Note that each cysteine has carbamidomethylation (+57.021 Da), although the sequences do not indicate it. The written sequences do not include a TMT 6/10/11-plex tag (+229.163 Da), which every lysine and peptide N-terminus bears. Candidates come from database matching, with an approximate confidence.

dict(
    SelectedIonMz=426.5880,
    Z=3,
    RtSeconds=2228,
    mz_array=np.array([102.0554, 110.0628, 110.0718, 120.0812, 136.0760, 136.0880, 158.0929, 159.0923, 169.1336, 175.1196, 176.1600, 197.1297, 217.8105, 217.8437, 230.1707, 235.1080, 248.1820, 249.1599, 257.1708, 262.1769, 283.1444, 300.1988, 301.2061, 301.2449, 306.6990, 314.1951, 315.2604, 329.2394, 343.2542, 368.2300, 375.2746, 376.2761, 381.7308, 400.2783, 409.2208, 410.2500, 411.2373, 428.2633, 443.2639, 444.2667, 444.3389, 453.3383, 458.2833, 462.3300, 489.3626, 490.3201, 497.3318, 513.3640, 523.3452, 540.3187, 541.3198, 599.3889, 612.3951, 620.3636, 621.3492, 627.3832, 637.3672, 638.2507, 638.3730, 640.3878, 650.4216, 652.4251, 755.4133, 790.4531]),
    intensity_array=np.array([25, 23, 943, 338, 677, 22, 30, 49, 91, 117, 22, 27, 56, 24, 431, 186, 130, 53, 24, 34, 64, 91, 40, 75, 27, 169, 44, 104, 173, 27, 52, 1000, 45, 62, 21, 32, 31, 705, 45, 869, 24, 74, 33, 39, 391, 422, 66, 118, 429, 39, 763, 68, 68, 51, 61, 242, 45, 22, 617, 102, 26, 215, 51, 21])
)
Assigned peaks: y1 +K 376.2761; y2 +F 523.3452; y2 2+ 262.1769; b1 +V 329.2394; b2 +A 400.2783; b3 +P 497.3318; b5 +EE 755.4133; a1 301.2449; immonium E 102.0554; immonium F 120.0812; whole tag 230.1707
Possible identities:
#1 VAPEEFK	good, 95%
Formula: C54[13C]8H98N10[15N]2O16 | Error: -0.9 ppm | Observed mass: 1276.742 Da | Order taken from the database: none

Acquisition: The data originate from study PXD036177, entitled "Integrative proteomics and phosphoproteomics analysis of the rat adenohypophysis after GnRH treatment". The biological material was derived from Rattus norvegicus. Conditions of this sample: material: adenohypophysis; multiplexed conditions: negative control and GnRH (gonadorelin) treated. Enzymatic digestion was performed using trypsin. Recorded with HCD fragmentation (instrument: Q Exactive HF).